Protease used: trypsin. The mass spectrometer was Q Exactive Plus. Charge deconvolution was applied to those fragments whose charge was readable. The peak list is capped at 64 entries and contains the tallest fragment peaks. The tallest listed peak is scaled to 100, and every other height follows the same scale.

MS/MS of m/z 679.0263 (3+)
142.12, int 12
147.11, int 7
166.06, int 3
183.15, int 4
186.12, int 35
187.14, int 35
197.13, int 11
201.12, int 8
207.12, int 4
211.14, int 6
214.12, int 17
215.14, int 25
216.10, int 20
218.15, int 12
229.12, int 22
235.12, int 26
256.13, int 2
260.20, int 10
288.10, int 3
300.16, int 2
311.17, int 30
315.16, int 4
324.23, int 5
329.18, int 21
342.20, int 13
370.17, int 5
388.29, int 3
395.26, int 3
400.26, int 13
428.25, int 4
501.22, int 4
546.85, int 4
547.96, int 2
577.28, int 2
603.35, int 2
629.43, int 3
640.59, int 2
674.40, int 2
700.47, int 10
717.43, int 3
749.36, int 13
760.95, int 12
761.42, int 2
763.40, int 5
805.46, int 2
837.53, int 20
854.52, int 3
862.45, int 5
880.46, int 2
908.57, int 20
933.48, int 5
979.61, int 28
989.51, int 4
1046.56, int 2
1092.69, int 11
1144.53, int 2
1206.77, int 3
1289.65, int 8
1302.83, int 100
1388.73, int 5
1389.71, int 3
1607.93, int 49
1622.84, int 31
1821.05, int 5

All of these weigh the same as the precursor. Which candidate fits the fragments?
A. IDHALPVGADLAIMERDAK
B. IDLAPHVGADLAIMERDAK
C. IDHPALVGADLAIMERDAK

The peptide is IDLAPHVGADLAIMERDAK (B). Series b and y, matched ions: 10 for A, 13 for B and 10 for C.

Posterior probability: 0.99
Annotation:
- y15+, 1622.84
- b2+, 229.12
- y6+, 749.36
- b3+, 342.20
- y2+, 218.15
- y12+, 1289.65
- a2+, 201.12
- y1+, 147.11
- y14++, 763.40
- y8+, 933.48
- y13+, 1388.73
- y7+, 862.45
- b10+, 989.51
- y3-H2O+, 315.16
- y9+, 1046.56